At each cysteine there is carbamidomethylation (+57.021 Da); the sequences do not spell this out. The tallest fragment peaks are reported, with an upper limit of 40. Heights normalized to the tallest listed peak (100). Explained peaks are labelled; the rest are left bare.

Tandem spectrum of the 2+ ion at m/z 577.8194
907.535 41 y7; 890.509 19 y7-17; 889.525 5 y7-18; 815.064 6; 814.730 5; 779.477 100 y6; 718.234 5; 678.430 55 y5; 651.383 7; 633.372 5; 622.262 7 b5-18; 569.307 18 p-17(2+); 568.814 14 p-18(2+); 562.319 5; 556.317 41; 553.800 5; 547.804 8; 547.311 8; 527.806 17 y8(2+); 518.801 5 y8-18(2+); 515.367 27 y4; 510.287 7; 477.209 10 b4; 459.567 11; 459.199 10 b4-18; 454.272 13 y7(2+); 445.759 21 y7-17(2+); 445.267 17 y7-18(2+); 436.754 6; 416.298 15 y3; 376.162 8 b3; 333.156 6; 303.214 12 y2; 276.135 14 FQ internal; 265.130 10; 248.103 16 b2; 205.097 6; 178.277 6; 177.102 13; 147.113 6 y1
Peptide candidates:
1. [+43.0058]-GFQTYVLRK 0.90
Calculated monoisotopic mass: 1153.6244 Da
Matched intensity: 74%
Protein match: Acyl-CoA dehydrogenase family member 11 (ACAD11, Q709F0)
Taxon: Homo sapiens
Precursor neutral mass: 1153.624 Da
Residues whose order the peaks leave open: none

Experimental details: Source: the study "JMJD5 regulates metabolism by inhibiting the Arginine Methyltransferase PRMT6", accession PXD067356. Organisms in this study: Homo sapiens and Mus musculus. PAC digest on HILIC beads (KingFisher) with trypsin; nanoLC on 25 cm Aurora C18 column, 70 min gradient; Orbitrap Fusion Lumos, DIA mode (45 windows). Recorded for this sample: genotype: JMJD5 wild type. Cleaved with trypsin. The spectra come from Orbitrap Fusion Lumos, and fragmentation was by HCD.